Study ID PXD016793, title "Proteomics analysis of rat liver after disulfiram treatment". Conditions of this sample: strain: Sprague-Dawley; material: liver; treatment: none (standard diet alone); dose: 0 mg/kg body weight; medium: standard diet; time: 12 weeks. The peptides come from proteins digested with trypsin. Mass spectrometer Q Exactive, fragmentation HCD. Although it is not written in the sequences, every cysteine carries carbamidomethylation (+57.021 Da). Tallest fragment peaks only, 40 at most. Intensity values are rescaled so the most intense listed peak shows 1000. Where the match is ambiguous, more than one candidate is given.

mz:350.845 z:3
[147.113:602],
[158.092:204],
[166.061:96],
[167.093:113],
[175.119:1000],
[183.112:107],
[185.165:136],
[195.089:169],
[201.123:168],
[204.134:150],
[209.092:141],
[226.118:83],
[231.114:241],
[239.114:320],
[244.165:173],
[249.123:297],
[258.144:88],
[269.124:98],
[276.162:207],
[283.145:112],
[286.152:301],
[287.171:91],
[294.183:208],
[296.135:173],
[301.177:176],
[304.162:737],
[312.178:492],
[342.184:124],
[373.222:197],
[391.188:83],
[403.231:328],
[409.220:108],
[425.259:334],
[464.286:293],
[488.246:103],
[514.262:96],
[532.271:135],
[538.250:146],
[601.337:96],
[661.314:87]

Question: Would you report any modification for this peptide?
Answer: None.

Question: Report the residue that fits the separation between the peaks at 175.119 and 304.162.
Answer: Peak-to-peak difference 129.043; matches glutamate (E), residue mass 129.043.

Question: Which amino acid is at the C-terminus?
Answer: Arginine, written R.

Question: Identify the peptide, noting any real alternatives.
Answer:
1. NKFEEVER	almost certain

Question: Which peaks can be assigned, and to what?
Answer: y1-NH3 = 158.092; y1 = 175.119; b2-NH3 = 226.118; y2-H2O = 286.152; y2 = 304.162; y3 = 403.231; y4-H2O = 514.262; y4 = 532.271; y5 = 661.314